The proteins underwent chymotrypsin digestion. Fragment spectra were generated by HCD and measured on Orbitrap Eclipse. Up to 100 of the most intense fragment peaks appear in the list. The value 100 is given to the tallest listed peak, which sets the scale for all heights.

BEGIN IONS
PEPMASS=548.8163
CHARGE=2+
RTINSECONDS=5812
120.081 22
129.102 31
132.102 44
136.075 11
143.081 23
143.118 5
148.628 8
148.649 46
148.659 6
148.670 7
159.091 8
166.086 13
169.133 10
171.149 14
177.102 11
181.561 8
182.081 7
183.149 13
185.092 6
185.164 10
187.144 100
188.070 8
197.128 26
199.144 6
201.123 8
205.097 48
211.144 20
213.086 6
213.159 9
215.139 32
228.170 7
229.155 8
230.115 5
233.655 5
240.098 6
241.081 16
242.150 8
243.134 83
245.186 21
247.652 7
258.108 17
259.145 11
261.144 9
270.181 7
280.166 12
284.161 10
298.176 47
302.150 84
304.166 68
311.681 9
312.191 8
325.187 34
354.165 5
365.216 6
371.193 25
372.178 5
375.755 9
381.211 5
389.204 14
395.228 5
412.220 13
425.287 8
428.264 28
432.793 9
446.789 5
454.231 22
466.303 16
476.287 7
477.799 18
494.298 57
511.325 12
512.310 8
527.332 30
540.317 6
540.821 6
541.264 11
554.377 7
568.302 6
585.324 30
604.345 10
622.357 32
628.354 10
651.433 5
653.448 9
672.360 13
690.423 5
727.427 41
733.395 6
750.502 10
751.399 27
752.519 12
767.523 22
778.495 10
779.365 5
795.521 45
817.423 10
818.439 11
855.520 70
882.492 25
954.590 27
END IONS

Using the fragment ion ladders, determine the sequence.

Precursor neutral mass is 1095.618 Da (m/z 548.8163, charge state 2+).

y series, read from the C-terminus, starting from water plus a proton (19.018):
y1 132.102: +113.084 = L/I
y2 261.144: +129.042 = E
y3 389.204: +128.060 = Q
y5 585.324: +196.120 = maybe P + V; order not shown
y6 672.360: +87.036 = S
y8 882.492: +210.132 = maybe L/I + P; order not shown
Delta (MH+ - last y): 214.13 = maybe L/I + T; order not shown

b ions in order from the N-terminus, measured from a proton (1.007):
b2 215.139: +214.132 = maybe L/I + T; order not shown
b3 312.191: +97.052 = P
b5 512.310: +200.119 = maybe L/I + S, or T + V; order not shown

Joining the ladders at b 312.191 and y 672.360: 113.08 = L/I

What the steps support is <214.132>PLS<196.120>QEL; they leave the rest open. Read L as L or I.

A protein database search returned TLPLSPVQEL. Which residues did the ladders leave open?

The gap of 214.132 is TL, calculated 214.132.
The gap of 196.120 is PV, calculated 196.121.
The whole peptide comes to 1095.618 Da, against 1095.618 measured.

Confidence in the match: 0.99
Fragment ions:
y1 132.102
a2 187.144
b2-H2O 197.128
b2 215.139
y2-H2O 243.134
y2 261.144
int. PLS-H2O 280.166
int. SPV 284.161
int. PLS 298.176
b3 312.191
int. PVQ 325.187
y3-H2O 371.193
y3-NH3 372.178
y3 389.204
int. PLSP 395.228
int. SPVQ 412.220
int. PVQE 454.231
b5-H2O 494.298
b5 512.310
y5-NH3 568.302
y5 585.324
int. PLSPVQ 622.357
y6 672.360
b7-H2O 690.423
y8 882.492